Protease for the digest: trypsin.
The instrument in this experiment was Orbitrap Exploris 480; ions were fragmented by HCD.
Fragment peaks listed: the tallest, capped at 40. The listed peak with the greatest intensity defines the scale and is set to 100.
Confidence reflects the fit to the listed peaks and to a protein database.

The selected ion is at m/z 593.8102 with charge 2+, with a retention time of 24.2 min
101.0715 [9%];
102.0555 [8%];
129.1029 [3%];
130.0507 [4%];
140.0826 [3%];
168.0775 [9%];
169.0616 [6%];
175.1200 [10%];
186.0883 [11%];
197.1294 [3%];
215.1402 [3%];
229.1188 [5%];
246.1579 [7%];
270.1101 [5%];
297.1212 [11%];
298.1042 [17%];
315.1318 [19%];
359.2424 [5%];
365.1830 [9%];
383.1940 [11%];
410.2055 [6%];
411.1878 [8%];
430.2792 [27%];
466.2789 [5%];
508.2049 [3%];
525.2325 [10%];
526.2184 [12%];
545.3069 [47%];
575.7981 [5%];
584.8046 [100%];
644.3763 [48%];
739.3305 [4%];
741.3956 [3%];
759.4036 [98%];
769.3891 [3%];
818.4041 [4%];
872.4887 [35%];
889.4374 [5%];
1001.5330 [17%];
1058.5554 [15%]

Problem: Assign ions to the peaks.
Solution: 175.1200 -> y1 +R, 246.1579 -> y2 +A, 359.2424 -> y3 +L, 430.2792 -> y4 +A, 545.3069 -> y5 +D, 644.3763 -> y6 +V, 759.4036 -> y7 +D, 872.4887 -> y8 +I, 1001.5330 -> y9 +E, 1058.5554 -> y10 +G, 186.0883 -> b2 +QG, 315.1318 -> b3 +E, 741.3956 -> y7-H2O, 168.0775 -> b2-H2O, 169.0616 -> b2-NH3, 297.1212 -> b3-H2O, 298.1042 -> b3-NH3, 410.2055 -> b4-H2O, 411.1878 -> b4-NH3, 525.2325 -> b5-H2O, 526.2184 -> b5-NH3, 739.3305 -> b7-H2O, 101.0715 -> a1, 584.8046 -> precursor-H2O 2+, 229.1188 -> int ID, 102.0555 -> Imm-E

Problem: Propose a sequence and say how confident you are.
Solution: QGEIDVDALAR (prob. 0.99)